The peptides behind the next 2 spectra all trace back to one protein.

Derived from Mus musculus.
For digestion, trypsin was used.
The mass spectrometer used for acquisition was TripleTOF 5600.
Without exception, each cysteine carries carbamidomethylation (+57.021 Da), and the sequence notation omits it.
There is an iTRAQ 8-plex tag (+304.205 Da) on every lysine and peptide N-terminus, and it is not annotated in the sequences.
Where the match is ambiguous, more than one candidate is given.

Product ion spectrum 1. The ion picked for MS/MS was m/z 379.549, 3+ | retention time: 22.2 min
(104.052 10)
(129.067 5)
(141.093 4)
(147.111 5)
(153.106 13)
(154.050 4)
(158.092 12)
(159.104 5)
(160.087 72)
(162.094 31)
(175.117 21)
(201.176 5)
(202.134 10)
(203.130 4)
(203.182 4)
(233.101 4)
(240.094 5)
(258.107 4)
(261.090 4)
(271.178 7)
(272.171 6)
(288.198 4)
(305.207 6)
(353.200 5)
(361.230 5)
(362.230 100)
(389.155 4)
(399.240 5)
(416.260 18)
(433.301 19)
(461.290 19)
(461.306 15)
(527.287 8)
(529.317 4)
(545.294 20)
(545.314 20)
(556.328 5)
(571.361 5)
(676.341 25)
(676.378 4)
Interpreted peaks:
362.230 → b1
676.341 → y5
175.117 → y1
545.314 → y4
433.301 → a2
416.260 → y3
461.306 → b2
158.092 → y1-NH3
104.052 → M immonium
527.287 → y4-H2O
271.178 → y2-NH3
399.240 → y3-NH3
261.090 → int(ME)
258.107 → int(EQ)
288.198 → y2
Interpretation: GVMEQLR
Reliability: firm, 99%

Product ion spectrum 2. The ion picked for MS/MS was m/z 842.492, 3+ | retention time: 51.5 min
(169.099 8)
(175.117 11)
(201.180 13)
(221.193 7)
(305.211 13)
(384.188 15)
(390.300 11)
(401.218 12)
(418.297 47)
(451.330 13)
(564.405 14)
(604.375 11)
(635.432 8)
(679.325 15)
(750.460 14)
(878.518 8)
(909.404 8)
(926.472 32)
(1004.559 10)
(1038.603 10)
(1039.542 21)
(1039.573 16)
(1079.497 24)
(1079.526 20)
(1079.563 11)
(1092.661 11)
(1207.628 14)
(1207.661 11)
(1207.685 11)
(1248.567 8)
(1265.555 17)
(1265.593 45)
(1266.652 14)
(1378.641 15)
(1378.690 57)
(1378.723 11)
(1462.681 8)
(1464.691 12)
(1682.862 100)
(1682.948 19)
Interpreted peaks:
418.297 → b1
926.472 → b5
1039.573 → b6
564.405 → y2
750.460 → y4
305.211 → cleaved tag
1092.661 → y7
390.300 → a1
1207.661 → b8
635.432 → y3
878.518 → y5
Interpretation: ITYEDLPAIITIQDAIK
Reliability: firm, 99%

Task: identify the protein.
Xanthine dehydrogenase/oxidase (Xdh, Q00519).

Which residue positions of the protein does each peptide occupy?
GVMEQLR (331-337), ITYEDLPAIITIQDAIK (690-706).

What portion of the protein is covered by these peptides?
Sequence coverage: 24/1335 residues, 2%.